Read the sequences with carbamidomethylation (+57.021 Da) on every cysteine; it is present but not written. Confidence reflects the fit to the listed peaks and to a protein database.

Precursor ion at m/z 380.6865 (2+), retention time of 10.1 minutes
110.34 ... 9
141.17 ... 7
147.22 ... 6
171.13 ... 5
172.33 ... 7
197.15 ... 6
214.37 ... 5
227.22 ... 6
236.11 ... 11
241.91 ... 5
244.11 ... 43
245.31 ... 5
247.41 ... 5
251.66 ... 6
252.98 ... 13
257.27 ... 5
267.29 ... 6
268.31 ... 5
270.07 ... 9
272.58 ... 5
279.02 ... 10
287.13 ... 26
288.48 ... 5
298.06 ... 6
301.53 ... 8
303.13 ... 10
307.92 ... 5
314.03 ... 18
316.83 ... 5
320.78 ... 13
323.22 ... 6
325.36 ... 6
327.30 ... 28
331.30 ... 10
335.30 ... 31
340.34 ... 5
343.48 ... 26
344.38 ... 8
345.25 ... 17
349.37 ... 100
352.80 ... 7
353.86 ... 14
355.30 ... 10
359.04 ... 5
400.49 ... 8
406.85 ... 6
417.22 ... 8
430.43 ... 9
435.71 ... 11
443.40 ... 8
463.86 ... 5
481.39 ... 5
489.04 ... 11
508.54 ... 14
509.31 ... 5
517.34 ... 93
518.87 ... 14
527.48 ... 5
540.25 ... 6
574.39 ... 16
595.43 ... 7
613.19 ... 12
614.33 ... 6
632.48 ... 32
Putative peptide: GEGVSSPK, good, 95%
Molecular formula: C31H53N9O13 | Calculated monoisotopic mass: 759.3763 Da
Peak assignments: 147.22 y1; 331.30 y3; 517.34 y5; 574.39 y6; 430.43 b5; 325.36 b4-H2O; 244.11 b3 or y2

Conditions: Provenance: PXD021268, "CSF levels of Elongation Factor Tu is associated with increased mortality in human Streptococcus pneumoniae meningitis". The sample comes from Homo sapiens. Sample conditions: material: cerebrospinal fluid; clinical group: pneumococcal meningitis; time: hospital admission, before antibiotics. Cleaved with trypsin. Acquired on LTQ Orbitrap with CID. Fragment tolerance: 0.5 m/z.